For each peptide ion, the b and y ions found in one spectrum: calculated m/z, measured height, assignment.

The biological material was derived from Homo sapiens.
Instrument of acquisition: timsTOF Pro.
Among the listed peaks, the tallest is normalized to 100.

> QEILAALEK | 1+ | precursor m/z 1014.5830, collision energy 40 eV
[371.193,100%] [b3]; [484.277,75%] [b4];
[531.314,73%] [y5]; [644.398,65%] [y6];
[555.314,54%] [b5]

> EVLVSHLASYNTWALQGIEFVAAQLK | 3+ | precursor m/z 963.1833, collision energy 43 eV
[786.396,100%] [b14++]; [776.466,98%] [y7];
[842.938,83%] [b15++]; [441.271,79%] [b4];
[1099.578,74%] [b10]; [388.255,71%] [y3];
[1203.673,70%] [y11]; [389.727,67%] [b7++];
[787.440,67%] [y14++]; [425.245,64%] [b8++];
[530.330,64%] [y5]; [906.968,62%] [b16++];
[778.446,61%] [b7]; [905.509,61%] [y8];
[849.483,57%] [b8]; [1314.669,51%] [b12];
[1314.677,49%] [b24++]; [1018.593,46%] [y9];
[935.478,45%] [b17++]; [1213.621,43%] [b11];
[629.398,42%] [y6]; [1075.615,39%] [y10];
[1316.757,27%] [y12]; [1330.216,7%] [y24++]

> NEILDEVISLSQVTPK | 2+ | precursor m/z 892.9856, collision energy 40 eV
[859.488,100%] [y8]; [244.093,97%] [b2];
[972.572,83%] [y9]; [357.177,71%] [b3];
[714.330,70%] [b6]; [813.399,69%] [b7];
[1428.794,49%] [y13]; [772.456,19%] [y7];
[1315.710,15%] [y12]; [1071.641,9%] [y10]

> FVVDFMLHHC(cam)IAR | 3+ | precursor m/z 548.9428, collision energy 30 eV
[656.330,100%] [y5]; [563.779,59%] [b9++];
[397.198,53%] [y6++]; [650.308,51%] [y10++];
[700.336,50%] [b11++]; [793.389,43%] [y6];
[495.249,42%] [b8++]; [519.271,31%] [y4];
[906.473,31%] [y7]; [461.239,25%] [b4];
[699.842,25%] [y11++]; [1184.582,23%] [y9];
[519.260,22%] [y8++]; [246.156,20%] [y2];
[1037.513,20%] [y8]; [1299.609,15%] [y10]

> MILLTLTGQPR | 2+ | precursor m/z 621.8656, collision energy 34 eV
[671.383,100%] [y6]; [772.431,92%] [y7];
[358.216,87%] [b3]; [885.515,67%] [y8];
[998.599,61%] [y9]; [558.299,60%] [y5];
[457.252,54%] [y4]; [400.230,38%] [y3]

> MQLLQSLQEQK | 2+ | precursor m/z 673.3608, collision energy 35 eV
[732.389,100%] [y6]; [373.190,74%] [b3];
[260.106,71%] [b2]; [860.447,70%] [y7];
[645.357,61%] [y5]; [532.273,52%] [y4];
[973.531,43%] [y8]; [1086.615,43%] [y9];
[701.365,39%] [b6]; [614.333,25%] [b5]

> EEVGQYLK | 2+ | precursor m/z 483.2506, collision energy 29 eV
[551.319,100%] [y4]; [836.451,64%] [y7];
[423.260,62%] [y3]; [608.340,58%] [y5];
[707.409,52%] [y6]; [819.388,24%] [b7]

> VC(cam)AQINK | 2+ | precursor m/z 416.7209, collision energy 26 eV
[733.366,100%] [y6]; [374.240,92%] [y3];
[261.156,78%] [y2]; [502.298,70%] [y4];
[331.143,62%] [b3]; [573.336,52%] [y5];
[572.286,50%] [b5]

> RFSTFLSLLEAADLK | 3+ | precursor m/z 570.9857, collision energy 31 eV
[639.325,100%] [b5]; [872.509,58%] [y8];
[752.409,53%] [b6]; [446.261,48%] [y4];
[952.525,48%] [b8]; [646.341,33%] [y6];
[492.257,32%] [b4]; [391.209,30%] [b3];
[517.298,28%] [y5]; [759.425,19%] [y7];
[839.441,11%] [b7]

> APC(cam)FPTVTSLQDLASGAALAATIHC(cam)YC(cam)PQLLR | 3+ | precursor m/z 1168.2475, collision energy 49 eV
[674.297,100%] [b6]; [874.413,74%] [b8];
[476.196,72%] [b4]; [573.249,68%] [b5];
[773.365,65%] [b7]; [1202.587,61%] [b11];
[1093.564,57%] [y20++]; [626.398,51%] [y5];
[1074.529,44%] [b10]

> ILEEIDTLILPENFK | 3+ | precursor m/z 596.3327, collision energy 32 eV
[634.320,100%] [y5]; [860.488,73%] [y7];
[747.404,55%] [y6]; [408.224,49%] [y3];
[814.419,43%] [b7]; [713.372,41%] [b6];
[294.181,40%] [y2]; [356.218,34%] [b3];
[485.261,29%] [b4]; [598.345,29%] [b5];
[537.267,28%] [y4]